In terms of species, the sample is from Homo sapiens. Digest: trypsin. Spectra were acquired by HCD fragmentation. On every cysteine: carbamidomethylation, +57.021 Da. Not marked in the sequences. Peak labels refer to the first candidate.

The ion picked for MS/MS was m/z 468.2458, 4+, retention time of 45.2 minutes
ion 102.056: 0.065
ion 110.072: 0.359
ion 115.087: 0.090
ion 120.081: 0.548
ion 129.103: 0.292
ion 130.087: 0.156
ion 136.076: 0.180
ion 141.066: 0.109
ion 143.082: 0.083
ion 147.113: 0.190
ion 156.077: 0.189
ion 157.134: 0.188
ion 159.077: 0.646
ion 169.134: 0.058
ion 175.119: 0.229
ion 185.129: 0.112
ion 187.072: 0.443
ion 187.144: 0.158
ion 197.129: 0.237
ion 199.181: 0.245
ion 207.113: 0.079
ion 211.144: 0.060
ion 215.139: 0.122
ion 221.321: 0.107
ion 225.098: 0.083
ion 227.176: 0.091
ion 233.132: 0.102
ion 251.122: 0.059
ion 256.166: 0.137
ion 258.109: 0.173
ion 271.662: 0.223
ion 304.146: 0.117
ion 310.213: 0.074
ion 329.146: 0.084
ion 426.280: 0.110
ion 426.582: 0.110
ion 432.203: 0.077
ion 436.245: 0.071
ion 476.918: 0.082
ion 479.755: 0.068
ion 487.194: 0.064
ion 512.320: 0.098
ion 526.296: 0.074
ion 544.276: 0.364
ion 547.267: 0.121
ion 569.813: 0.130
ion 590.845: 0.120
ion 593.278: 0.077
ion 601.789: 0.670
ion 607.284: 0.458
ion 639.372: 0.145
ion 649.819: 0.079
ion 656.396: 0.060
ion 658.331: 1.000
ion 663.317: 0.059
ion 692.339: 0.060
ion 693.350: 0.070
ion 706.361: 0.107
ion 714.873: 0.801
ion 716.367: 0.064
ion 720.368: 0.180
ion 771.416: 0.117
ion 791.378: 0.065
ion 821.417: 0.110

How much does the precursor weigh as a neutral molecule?
M = (m/z − 1.00728) × 4 = 1868.954 Da.

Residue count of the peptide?
Peptide length = 16 residues.

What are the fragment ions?
y1 175.119
y3 432.203
y7^2+ 479.755
y8^2+ 544.276
y9^2+ 601.789
y10^2+ 658.331
y11^2+ 714.873
y11^3+ 476.918
y12^2+ 771.416
b2 187.072
b3 258.109
b4 329.146
y9-NH3^2+ 593.278
y10-NH3^2+ 649.819
y11-NH3^2+ 706.361
a2 159.077
AA-CO internal 115.087
AA internal 143.082
AI-CO internal 157.134
AI internal 185.129
IL-CO internal 199.181
IL internal 227.176
AAI internal 256.166
E immonium 102.056

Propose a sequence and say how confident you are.
DAAAILLDEQNKRPCR (confidence 99%)

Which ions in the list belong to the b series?
b2, b3 and b4.

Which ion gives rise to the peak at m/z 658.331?
m/z 658.331 corresponds to y10^2+, i.e. the last 10 residues (LDEQNKRPCR), charge 2+.

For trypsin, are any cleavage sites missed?
Yes, 1; the enzyme did not cut after K12.

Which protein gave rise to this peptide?
Zinc finger matrin-type protein 5 (ZMAT5, Q9UDW3), residues 43 to 58.